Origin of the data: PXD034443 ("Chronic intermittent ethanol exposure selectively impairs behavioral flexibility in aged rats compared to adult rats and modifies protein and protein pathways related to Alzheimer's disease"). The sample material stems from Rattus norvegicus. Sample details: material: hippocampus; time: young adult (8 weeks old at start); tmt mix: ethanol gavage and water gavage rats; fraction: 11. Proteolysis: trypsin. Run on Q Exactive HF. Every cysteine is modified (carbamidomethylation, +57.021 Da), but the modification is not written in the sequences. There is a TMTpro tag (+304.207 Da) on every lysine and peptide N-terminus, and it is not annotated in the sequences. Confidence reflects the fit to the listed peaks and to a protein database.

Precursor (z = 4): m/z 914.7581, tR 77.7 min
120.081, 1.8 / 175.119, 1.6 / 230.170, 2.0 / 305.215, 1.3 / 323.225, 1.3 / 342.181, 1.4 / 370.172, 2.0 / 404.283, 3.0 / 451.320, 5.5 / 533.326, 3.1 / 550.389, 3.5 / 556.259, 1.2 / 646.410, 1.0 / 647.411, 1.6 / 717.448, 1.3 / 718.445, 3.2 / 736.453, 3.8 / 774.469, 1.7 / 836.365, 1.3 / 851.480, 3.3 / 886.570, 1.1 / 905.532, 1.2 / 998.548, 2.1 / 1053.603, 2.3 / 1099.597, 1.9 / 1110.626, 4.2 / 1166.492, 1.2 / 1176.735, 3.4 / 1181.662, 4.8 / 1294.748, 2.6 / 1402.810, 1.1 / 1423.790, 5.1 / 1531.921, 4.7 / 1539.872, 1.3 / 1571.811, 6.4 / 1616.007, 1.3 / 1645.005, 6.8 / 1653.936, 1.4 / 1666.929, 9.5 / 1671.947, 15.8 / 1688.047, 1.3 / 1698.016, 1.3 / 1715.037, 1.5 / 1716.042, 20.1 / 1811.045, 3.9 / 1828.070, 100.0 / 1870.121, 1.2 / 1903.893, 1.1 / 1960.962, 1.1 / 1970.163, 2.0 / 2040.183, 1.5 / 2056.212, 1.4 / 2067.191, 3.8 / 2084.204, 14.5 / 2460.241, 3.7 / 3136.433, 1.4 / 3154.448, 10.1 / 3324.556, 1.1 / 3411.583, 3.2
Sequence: RKPADLQNLAPGTNPPFMTFDGEVK
Chance of being right: 0.99
Molecular formula: C146[13C]21H266N36[15N]6O46S | Theoretical neutral mass: 3655.0014 Da | Backbone bonds with an ion: 12 of 24 | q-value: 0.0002 | Protein: Chloride intracellular channel protein 6 (Clic6, Q811Q2) | Location: 421-445 | Stretches of unproven order: R1-D5, L6-N8, P11-G12, T13-N14, P15-M18, G22-E23
Explained peaks: immonium F at 120.081, cleaved tag at 305.215, int. PPF at 342.181, int. PGTN at 370.172, y1+ at 451.320, y2+ at 550.389, y4-H2O+ at 718.445, y4+ at 736.453, y5+ at 851.480, y6+ at 998.548, y7+ at 1099.597, b5+ at 1176.735, b8+ at 1531.921, y11+ at 1571.811, b9+ at 1645.005, a10+ at 1688.047, b10+ at 1716.042, b12+ at 1870.121, b14-H2O+ at 2067.191